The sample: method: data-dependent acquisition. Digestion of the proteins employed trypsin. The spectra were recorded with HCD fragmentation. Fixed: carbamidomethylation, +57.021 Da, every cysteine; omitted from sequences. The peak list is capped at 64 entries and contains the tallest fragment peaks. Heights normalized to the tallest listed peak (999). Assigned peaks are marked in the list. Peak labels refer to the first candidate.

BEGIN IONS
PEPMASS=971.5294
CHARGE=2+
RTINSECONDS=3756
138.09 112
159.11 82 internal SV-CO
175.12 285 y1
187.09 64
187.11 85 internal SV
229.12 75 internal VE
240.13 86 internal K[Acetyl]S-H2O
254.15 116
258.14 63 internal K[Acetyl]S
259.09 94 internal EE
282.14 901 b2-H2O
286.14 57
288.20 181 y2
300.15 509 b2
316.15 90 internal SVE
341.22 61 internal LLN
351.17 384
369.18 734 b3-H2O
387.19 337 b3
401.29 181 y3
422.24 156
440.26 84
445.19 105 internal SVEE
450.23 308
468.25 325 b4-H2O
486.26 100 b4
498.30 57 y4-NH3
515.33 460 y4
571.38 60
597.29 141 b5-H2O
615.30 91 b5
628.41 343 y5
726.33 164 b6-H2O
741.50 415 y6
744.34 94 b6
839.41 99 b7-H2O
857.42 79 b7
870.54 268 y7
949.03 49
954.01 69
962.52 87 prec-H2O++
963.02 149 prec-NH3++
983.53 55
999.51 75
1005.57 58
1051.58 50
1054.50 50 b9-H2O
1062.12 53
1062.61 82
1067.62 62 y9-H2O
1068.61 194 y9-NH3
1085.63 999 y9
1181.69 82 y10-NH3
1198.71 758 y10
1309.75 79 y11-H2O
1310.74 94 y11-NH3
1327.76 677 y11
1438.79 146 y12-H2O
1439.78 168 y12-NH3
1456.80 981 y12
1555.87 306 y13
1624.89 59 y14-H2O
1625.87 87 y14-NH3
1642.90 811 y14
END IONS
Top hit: EK[Acetyl]SVEELNTELLNLLR
Confidence: 0.80
Other possibilities: [Acetyl]-EKSVEELNTELLNLLR (0.10)
The site of the modification is ambiguous.
Observed mass: 1941.044 Da